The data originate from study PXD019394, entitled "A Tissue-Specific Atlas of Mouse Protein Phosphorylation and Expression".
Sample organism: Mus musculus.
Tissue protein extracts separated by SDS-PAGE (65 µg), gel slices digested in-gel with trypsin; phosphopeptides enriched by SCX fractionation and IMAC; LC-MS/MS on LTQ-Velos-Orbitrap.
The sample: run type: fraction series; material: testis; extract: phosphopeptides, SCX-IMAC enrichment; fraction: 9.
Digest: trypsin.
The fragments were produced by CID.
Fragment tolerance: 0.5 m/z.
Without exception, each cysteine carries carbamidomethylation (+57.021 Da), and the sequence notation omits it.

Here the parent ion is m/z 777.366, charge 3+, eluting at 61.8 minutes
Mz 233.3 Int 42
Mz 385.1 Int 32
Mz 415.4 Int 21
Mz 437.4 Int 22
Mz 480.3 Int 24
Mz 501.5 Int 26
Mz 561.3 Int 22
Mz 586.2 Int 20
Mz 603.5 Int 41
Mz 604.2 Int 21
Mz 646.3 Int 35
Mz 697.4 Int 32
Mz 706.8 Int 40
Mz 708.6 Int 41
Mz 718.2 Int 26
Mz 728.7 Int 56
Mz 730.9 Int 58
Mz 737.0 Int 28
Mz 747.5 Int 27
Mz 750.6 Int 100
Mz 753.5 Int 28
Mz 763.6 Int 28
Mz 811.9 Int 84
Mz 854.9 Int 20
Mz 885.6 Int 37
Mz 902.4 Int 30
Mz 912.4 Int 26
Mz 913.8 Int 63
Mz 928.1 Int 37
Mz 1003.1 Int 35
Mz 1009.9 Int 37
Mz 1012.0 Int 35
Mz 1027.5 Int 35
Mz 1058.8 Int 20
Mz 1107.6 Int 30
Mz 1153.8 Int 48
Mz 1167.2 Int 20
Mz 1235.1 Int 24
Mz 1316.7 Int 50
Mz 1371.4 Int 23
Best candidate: YLVLDEADRMLDMGFGPEMK
Certainty: 0.90
Mods: none | Formula: C102H160N24O32S3 | Calculated mass: 2329.0793 Da | Share of listed intensity explained: 26% | Bonds covered: 6 of 19 | From protein: ATP-dependent RNA helicase DDX4 (Ddx4, Q61496) | Location: 415-434 | Taxon: Mus musculus | Neutral mass: 2329.076 Da | Order taken from the database: Y1-D5, E6-A7, D8-D12, M13-G14, P17-K20
Labelled peaks: y5 (561.3); b5-H2O (586.2); b5 (604.2); b12++ (718.2); y7-H2O (747.5); y13++ (763.6); b14++ (811.9); y15-H2O++ (854.9); b15++ (885.6); y16-H2O++ (912.4); b16++ (913.8)